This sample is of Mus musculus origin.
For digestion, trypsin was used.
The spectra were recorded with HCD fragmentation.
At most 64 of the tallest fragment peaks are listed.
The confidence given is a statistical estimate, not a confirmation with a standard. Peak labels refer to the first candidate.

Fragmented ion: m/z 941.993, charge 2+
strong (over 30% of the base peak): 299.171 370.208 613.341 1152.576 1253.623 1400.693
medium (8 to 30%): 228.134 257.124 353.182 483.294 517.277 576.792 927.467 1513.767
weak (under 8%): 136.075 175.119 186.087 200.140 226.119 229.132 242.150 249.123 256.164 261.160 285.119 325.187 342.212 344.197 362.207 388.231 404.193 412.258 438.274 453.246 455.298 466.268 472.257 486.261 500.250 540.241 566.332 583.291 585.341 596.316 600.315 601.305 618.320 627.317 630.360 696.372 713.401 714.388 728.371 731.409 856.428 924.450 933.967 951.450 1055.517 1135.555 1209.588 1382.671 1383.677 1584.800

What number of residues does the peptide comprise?
Peptide length = 17 residues.

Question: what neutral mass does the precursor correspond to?
1881.971 Da, obtained as 2 × (m/z − 1.00728).

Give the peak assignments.
175.119 → y1+
388.231 → y3+
613.341 → y5+
728.371 → y6+
856.428 → y7+
927.467 → y8+
1055.517 → y9+
1152.576 → y10+
576.792 → y10++
1253.623 → y11+
627.317 → y11++
1400.693 → y12+
1513.767 → y13+
1584.800 → y14+
228.134 → b2+
299.171 → b3+
370.208 → b4+
483.294 → b5+
630.360 → b6+
731.409 → b7+
596.316 → y5-NH3+
1135.555 → y10-NH3+
1382.671 → y12-H2O+
1383.677 → y12-NH3+
353.182 → b4-NH3+
466.268 → b5-NH3+
713.401 → b7-H2O+
714.388 → b7-NH3+
200.140 → a2+
342.212 → a4+
455.298 → a5+
186.087 → NA internal
226.119 → PQ internal
249.123 → FT internal
256.164 → AAI internal
257.124 → NAA internal
261.160 → IF internal
344.197 → IFT-H2O internal
362.207 → IFT internal
540.241 → PQAQD internal

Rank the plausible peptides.
INAAIFTPQAQDPQNVR
Posterior probability: 0.99

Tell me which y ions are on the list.
y1, y3, y5, y6, y7, y8, y9, y10, y11, y12, y13 and y14.

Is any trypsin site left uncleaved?
Missed cleavages: none.

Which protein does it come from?
Unconventional myosin-VIIb (Myo7b, Q99MZ6), residues 414 to 430.